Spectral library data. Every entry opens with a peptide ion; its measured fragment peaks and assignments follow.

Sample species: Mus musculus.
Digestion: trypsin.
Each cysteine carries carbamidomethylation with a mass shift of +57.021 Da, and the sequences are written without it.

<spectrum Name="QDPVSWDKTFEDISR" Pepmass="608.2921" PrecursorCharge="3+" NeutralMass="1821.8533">
<mz>101.071 102.055 110.072 120.081 129.066 129.102 130.065 136.076 147.113 154.097 155.081 159.092 169.133 175.119 181.061 197.129 198.087 199.071 209.056 216.098 221.128 226.082 226.119 227.065 244.093 244.126 245.125 246.123 262.151 266.150 274.117 284.161 324.118 375.236 389.145 395.191 422.200 423.192 442.246 490.262 498.261 527.264 555.774 585.264 596.618 602.290 618.285 619.304 648.815 683.324 692.331 741.868 766.372 781.380 790.389 810.338 849.402 867.420 995.511 996.529 1110.540 1111.559 1296.616 1383.645</mz>
<intensity>11 6 7 41 7 65 11 16 7 7 15 17 86 24 40 25 47 18 7 24 11 47 18 30 36 20 7 17 18 7 15 22 43 46 16 14 6 8 6 38 26 10 14 18 6 20 7 51 16 14 81 16 75 11 58 13 11 100 25 16 33 17 9 13</intensity>
<label>"a1" "immonium E" "" "immonium F" "" "" "" "" "" "" "" "immonium W" "int(PV-CO)" "y1" "" "int(PV)" "" "" "" "a2" "" "b2-H2O" "" "b2-NH3" "b2" "int(DK)" "y2-NH3" "int(SW-CO)" "y2" "int(PVS-H2O)" "int(SW)" "int(PVS)" "b3-NH3" "y3" "int(SWD)" "" "b4-H2O" "" "" "y4" "y8++" "y13+++" "y9++" "int(PVSWD)" "" "precursor-H2O+++" "" "y5" "y10++" "y11-H2O++" "y11++" "y12++" "y6" "y13-H2O++" "y13++" "b7-H2O" "y7-H2O" "y7" "y8" "" "y9" "" "y10" "y11"</label>
</spectrum>
Confidence in the match: 0.99

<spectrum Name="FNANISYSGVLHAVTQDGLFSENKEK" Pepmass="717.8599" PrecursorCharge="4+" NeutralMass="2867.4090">
<mz>102.055 110.072 120.081 129.102 130.086 136.076 147.113 158.092 159.092 173.128 175.120 185.165 186.087 187.108 200.139 201.123 213.159 217.100 223.107 228.134 234.124 245.096 256.093 262.118 274.103 333.155 345.176 373.171 385.150 430.171 441.222 647.333 648.327 649.335 698.340 734.368 761.410 762.416 770.386 846.419 851.922 862.462 863.439 881.433 908.466 945.496 947.517 948.520 949.523 976.513 986.516 1022.504 1030.023 1051.538 1061.601 1062.603 1091.573 1111.562 1155.079 1156.056 1166.583 1220.581 1222.620 1395.680</mz>
<intensity>6 10 100 21 7 25 11 7 7 7 10 25 22 15 18 12 19 14 17 7 6 11 9 38 11 10 10 13 7 9 6 6 8 8 6 24 6 11 7 9 9 7 10 25 7 9 7 16 21 6 6 7 18 9 13 21 7 10 17 9 7 10 6 6</intensity>
<label>"immonium E" "immonium H" "immonium F" "y1-H2O" "y1-NH3" "immonium Y" "y1" "int(NA-CO)" "" "int(IS-CO)" "" "int(VL-CO)" "int(NA)" "" "int(NI-CO)" "int(IS)" "int(VL)" "" "" "int(NI)" "a2" "b2-NH3" "" "b2" "" "b3" "" "" "" "b4-NH3" "y7++" "y5" "" "" "y12++" "y6" "" "" "y21+++" "" "b16++" "" "" "y7" "y16++" "" "" "" "" "y8-H2O" "y18++" "" "y19++" "y9" "" "" "" "b21++" "y21++" "" "b11" "" "" "y12"</label>
</spectrum>
Confidence in the match: 0.99

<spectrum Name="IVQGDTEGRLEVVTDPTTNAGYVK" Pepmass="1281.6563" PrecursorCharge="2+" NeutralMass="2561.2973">
<mz>126.055 129.102 130.086 136.076 138.055 144.065 147.113 168.065 185.164 186.075 204.087 212.794 213.159 246.181 274.092 282.141 292.100 341.217 366.138 378.177 406.172 409.244 466.265 485.233 537.301 651.345 677.325 752.391 787.362 804.393 906.456 910.980 932.486 933.463 950.493 956.470 1020.483 1025.525 1026.029 1049.020 1049.516 1065.514 1069.543 1077.526 1100.546 1159.558 1166.568 1175.589 1176.073 1198.608 1260.129 1265.632 1272.618 1273.151 1297.679 1396.742 1400.663 1497.799 1540.834 1594.782 1595.840 1612.817 2027.027 2098.050</mz>
<intensity>13 7 4 3 28 8 9 12 5 15 38 4 3 14 8 3 3 5 5 4 4 9 24 4 13 11 3 8 3 4 4 4 3 4 100 5 3 11 19 4 7 6 5 3 4 4 8 4 7 13 7 7 6 16 13 19 4 8 3 3 4 80 3 5</intensity>
<label>"" "y1-H2O" "y1-NH3" "immonium Y" "" "" "y1" "" "a2" "" "" "" "b2" "y2" "" "" "" "b3" "" "" "int(NAGY)" "y3" "y4" "int(PTTNA)" "y5" "y6" "" "y7" "" "" "" "" "y9-H2O" "y9-NH3" "y9" "b9" "" "y19++" "y19++ isotope" "b20++" "b20++ isotope" "y10" "" "b21++" "" "" "y11" "y22++" "" "b11" "" "y12" "" "precursor-NH3++" "b12" "b13" "" "b14" "" "" "" "b15" "" ""</label>
</spectrum>
Confidence in the match: 0.99

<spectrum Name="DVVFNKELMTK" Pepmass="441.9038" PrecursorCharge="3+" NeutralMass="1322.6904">
<mz>110.071 112.087 120.081 127.087 129.102 130.086 136.076 142.086 147.113 157.096 167.081 169.133 173.128 175.119 185.092 187.107 197.128 201.123 215.102 219.149 248.160 272.171 280.165 283.144 298.176 345.212 349.727 384.236 393.244 398.240 432.234 432.765 433.259 468.269 469.270 485.294 486.296 505.769 542.344 555.305 567.333 568.340 572.351 573.344 584.362 585.367 611.372 621.325 629.380 681.419 686.409 697.446 698.451 708.419 719.419 725.430 726.435 743.455 749.422 767.457 768.453 784.479 785.479 863.461</mz>
<intensity>8 12 62 10 31 12 56 9 16 31 20 25 8 28 62 100 13 16 18 18 12 19 22 26 25 15 22 8 29 9 8 48 44 13 14 24 24 24 9 15 17 29 49 9 20 39 12 9 8 17 17 8 26 8 15 11 20 10 9 14 41 10 66 15</intensity>
<label>"" "" "immonium F" "" "y1-H2O" "y1-NH3" "" "" "y1" "" "" "" "" "" "" "a2" "" "" "b2" "" "y2" "" "" "" "" "" "" "" "" "" "y7++" "" "" "" "" "" "" "y8++" "" "y9++" "" "" "" "" "" "" "" "y5" "" "" "" "" "" "" "" "" "" "" "y6" "" "" "" "" "y7"</label>
</spectrum>
Confidence in the match: 0.99

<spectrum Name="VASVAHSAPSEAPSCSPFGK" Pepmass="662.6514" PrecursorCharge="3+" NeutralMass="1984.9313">
<mz>102.055 110.072 129.102 130.087 143.118 147.113 157.097 167.081 171.113 185.092 204.134 209.104 217.133 258.145 275.208 276.134 296.128 314.133 327.110 351.204 361.227 385.173 395.204 432.155 440.205 448.255 466.240 475.723 482.235 509.751 535.281 537.317 553.272 565.309 606.299 624.310 634.333 652.339 680.301 695.313 705.368 719.347 723.378 751.320 764.341 782.349 792.330 848.391 861.393 866.402 879.402 889.452 907.463 908.452 919.430 937.436 950.440 1008.484 1018.498 1036.505 1079.537 1089.532 1107.541 1263.564</mz>
<intensity>13 10 13 4 28 6 10 4 22 14 13 4 4 4 5 4 8 6 4 5 5 6 4 7 71 38 5 6 4 8 19 5 12 11 5 6 6 12 5 17 23 4 35 6 4 42 4 5 8 6 100 9 7 4 4 9 12 6 8 20 4 4 18 5</intensity>
<label>"immonium E" "immonium H" "y1-H2O" "y1-NH3" "a2" "y1" "int(PS-CO)" "int(PS-H2O)" "b2" "int(PS)" "y2" "int(AH)" "" "b3" "" "" "" "int(PSE)" "" "y3" "" "int(APSE)" "int(SVAH)" "int(PSCS)" "y8++" "y4" "" "y9++" "" "b11-H2O++" "" "a6" "" "b6" "" "" "b7-H2O" "b7" "" "y6" "b8-H2O" "" "b8" "" "y7-H2O" "y7" "" "" "y8-H2O" "" "y8" "b10-H2O" "b10" "" "" "" "y9" "" "b11-H2O" "b11" "" "b12-H2O" "b12" "y12"</label>
</spectrum>
Confidence in the match: 0.99